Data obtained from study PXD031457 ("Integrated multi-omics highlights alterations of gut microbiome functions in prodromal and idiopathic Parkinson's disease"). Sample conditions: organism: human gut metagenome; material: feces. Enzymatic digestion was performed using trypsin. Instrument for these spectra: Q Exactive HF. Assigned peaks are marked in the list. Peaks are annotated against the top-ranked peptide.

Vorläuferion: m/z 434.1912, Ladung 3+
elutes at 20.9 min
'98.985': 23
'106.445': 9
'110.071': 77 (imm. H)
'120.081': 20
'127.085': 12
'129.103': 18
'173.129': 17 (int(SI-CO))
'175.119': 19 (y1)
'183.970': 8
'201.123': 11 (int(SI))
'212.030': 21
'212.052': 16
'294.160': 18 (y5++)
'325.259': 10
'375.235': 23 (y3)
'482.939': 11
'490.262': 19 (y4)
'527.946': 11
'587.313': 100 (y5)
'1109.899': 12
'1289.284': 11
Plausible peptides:
* M[+15.9949]DEANHPDSIR, 90%
Error: +0.3 ppm
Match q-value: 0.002
Order taken from the database: M1-H6, S9-I10